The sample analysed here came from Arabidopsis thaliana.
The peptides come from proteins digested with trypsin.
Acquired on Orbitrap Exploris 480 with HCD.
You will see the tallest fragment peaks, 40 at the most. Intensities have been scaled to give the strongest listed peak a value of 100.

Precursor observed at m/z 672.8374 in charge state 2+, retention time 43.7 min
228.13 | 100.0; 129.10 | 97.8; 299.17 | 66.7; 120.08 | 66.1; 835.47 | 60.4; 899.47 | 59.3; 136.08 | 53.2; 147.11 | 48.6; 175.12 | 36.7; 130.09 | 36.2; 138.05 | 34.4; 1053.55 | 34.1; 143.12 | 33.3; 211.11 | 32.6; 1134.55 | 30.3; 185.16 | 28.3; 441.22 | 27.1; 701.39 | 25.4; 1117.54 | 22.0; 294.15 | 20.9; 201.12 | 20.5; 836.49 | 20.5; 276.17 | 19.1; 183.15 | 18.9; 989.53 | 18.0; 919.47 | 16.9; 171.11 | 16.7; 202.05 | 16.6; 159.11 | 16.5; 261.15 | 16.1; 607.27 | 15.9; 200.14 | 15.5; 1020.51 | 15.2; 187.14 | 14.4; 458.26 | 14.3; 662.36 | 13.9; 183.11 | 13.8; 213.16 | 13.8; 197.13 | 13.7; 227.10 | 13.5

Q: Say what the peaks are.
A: 120.08 [immonium F]; 129.10 [y1-H2O]; 130.09 [y1-NH3]; 147.11 [y1]; 200.14 [a2]; 211.11 [b2-NH3]; 228.13 [b2]; 294.15 [y2]; 299.17 [b3]; 441.22 [y3]; 835.47 [y7-CH4SO]; 899.47 [y7]; 1117.54 [y9]

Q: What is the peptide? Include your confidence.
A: VQAM[+15.9949]PTFIFM[+15.9949]K (prob. 0.99)

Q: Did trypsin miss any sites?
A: None.